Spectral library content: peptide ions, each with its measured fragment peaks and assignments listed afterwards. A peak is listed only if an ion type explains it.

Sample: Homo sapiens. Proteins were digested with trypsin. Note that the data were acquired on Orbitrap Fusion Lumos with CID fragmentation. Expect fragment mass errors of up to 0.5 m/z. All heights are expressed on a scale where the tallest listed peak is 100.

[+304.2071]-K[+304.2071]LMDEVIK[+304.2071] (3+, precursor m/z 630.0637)
451.43,43 "y1"
452.29,10 "y1 13C"
491.44,22 "b3^2+"
549.03,100 "b4^2+"
564.38,35 "y2"
565.34,8 "y2 13C"
576.29,5 "y7^2+"
613.51,47 "b5^2+"
624.11,23 "parent-H2O^3+"
663.07,78 "b6^2+"
719.57,47 "b7^2+"
792.46,43 "y4"
907.59,12 "y5"
Match confidence: 99%

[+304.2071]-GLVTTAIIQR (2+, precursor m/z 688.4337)
362.38,47 "b1"
451.34,71 "y8^2+"
475.30,49 "b2"
574.35,26 "b3"
679.54,100 "parent-H2O^2+"
802.39,61 "y7"
847.39,43 "b6"
901.60,49 "y8"
960.59,71 "b7"
1014.60,20 "y9"
1073.61,36 "b8"
Match confidence: 99%

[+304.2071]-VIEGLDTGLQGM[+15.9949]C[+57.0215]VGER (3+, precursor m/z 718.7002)
304.25,9 "y2"
361.33,60 "y3"
404.32,10 "b1"
408.79,6 "b5^2+"
460.41,15 "y4"
467.88,7 "y8-H2O^2+"
476.72,16 "y8^2+"
517.15,32 "b7^2+ or b2"
533.26,8 "y9^2+"
536.39,100 "b8-H2O^2+"
545.38,52 "b8^2+"
561.81,14 "y10^2+"
592.88,14 "b9-H2O^2+"
601.89,71 "b9^2+"
612.37,24 "y11^2+"
620.31,32 "y5"
621.34,8 "y5 13C"
646.45,12 "b3"
665.82,7 "b10^2+"
669.75,8 "y12^2+"
685.43,16 "b4-H2O or b11-H2O^2+"
694.50,48 "b11^2+"
703.48,15 "b4"
767.77,63 "b12^2+ or y6"
816.51,20 "b5"
824.32,97 "y7"
825.26,15 "y7 13C"
839.18,5 "b13-H2O^2+"
848.06,14 "b13^2+"
888.53,11 "b14-H2O^2+"
897.61,41 "b14^2+"
926.03,18 "b15^2+"
931.48,24 "b6"
952.47,50 "y8"
1032.77,16 "b7"
1089.79,22 "b8"
1122.64,6 "y10"
1202.87,19 "b9"
1330.87,8 "b10"
Match confidence: 99%

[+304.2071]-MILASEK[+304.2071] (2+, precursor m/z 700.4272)
408.38,13 "a1"
436.36,86 "b1"
451.41,77 "y1"
549.35,80 "b2"
580.46,35 "y2"
581.62,17 "y2 13C"
634.58,12 "a3"
662.37,76 "b3"
667.40,89 "y3"
691.50,68 "parent-H2O^2+"
733.41,79 "b4"
738.40,82 "y4"
820.49,33 "b5"
851.50,100 "y5"
931.54,12 "b6-H2O"
949.60,44 "b6"
964.78,95 "y6"
Match confidence: 99%

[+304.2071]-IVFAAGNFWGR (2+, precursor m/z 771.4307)
390.38,18 "a1"
401.26,2 "y3-NH3"
418.37,43 "y3 or b1"
489.33,3 "a2"
517.49,30 "b2"
548.29,3 "y4-NH3"
562.85,9 "y10^2+"
565.23,2 "y4"
636.53,3 "a3"
664.42,16 "b3"
665.29,2 "b3 13C"
735.78,30 "b4"
762.82,24 "parent-H2O^2+"
806.43,7 "b5"
807.37,13 "y7"
863.49,3 "b6"
878.36,18 "y8"
879.45,3 "y8 13C"
977.53,5 "b7"
1025.72,47 "y9"
1124.75,100 "y10 or b8"
1367.72,4 "b10"
Match confidence: 99%